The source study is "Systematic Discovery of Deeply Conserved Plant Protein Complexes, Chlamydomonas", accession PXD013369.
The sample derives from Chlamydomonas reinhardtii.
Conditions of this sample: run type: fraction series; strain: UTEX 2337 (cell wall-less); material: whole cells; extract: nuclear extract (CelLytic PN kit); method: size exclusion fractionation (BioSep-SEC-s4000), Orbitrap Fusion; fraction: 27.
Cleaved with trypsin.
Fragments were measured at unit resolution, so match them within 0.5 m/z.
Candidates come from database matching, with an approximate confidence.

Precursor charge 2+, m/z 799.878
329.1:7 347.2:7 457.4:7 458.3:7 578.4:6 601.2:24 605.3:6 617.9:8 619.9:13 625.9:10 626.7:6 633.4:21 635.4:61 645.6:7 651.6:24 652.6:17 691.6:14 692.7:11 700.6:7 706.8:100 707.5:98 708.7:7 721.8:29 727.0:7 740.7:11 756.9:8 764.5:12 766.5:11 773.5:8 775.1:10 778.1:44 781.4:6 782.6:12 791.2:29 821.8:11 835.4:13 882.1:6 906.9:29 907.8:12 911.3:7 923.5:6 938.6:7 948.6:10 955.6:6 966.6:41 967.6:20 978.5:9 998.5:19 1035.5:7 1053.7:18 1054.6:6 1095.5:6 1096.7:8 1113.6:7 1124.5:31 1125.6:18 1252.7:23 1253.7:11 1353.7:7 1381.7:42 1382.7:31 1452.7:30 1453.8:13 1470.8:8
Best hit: TLDRDSFMSAQEAK
Certainty: very high
Modifications: none
Cleavages seen: 9 of 13
Protein match: ATP-dependent Clp protease proteolytic subunit (CHLRE_12g521450v5, A0A2K3D435)
Order not fixed by the main ion series: T1-D3, S6-F7, S9-A10
Annotation: {"347.2": "y_3", "633.4": "y_6", "764.5": "y_7", "998.5": "y_9", "1113.6": "y_10", "635.4": "y_11++", "601.2": "b_5", "835.4": "b_7", "966.6": "b_8", "1124.5": "b_10", "1252.7": "b_11", "1381.7": "b_12", "1452.7": "b_13", "727.0": "b_13++", "457.4": "y_4-H2O", "1095.5": "y_10-H2O", "740.7": "y_13-H2O++", "1035.5": "b_9-H2O", "938.6": "a_8", "1353.7": "a_12", "791.2": "prec-H2O++", "967.6": "b_8 isotope", "1125.6": "b_10 isotope", "1253.7": "b_11 isotope", "1382.7": "b_12 isotope", "1453.8": "b_13 isotope"}